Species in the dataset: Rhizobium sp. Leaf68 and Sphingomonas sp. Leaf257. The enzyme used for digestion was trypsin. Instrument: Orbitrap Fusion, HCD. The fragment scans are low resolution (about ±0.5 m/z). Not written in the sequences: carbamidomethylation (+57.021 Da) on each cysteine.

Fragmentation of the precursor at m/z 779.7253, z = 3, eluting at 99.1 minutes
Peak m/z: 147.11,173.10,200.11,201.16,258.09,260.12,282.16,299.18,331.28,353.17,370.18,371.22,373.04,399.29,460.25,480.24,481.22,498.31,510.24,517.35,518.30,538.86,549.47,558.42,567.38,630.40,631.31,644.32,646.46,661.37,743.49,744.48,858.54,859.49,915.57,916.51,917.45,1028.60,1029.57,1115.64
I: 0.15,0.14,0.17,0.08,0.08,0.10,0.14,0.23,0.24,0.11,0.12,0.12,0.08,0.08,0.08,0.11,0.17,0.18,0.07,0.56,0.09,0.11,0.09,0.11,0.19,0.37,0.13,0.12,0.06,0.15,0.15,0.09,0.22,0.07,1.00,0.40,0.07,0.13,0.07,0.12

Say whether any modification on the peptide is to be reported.
Nope.

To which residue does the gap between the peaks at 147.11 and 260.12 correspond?
Between the peaks lies a gap of 113.01, matching leucine or isoleucine (L/I), for which the residue mass is 113.08.

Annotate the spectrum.
147.11 (y1 +K) | 260.12 (y2 +L) | 331.28 (y3 +A) | 460.25 (y4 +E) | 517.35 (y5 +G) | 630.40 (y6 +L) | 743.49 (y7 +I) | 858.54 (y8 +D) | 915.57 (y9 +G) | 1028.60 (y10 +L) | 1115.64 (y11 +S) | 558.42 (y11²⁺) | 200.11 (b2 +QA) | 299.18 (b3 +V) | 370.18 (b4 +A) | 498.31 (b5 +Q) | 661.37 (b6 +Y) | 282.16 (b3-NH3) | 353.17 (b4-NH3) | 480.24 (b5-H2O) | 481.22 (b5-NH3) | 644.32 (b6-NH3) | 567.38 (b12-H2O²⁺) | 646.46 (b14-H2O²⁺) | 518.30 (y5+i) | 631.31 (y6+i) | 744.48 (y7+i) | 859.49 (y8+i) | 916.51 (y9+i) | 1029.57 (y10+i)

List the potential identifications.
{"QAVAQYGSSDSGASLGDILGEALK": "99%"}

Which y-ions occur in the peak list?
y1, y2, y3, y4, y5, y6, y7, y8, y9, y10 and y11.

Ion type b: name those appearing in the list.
b2, b3, b4, b5 and b6.

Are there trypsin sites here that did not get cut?
No missed sites.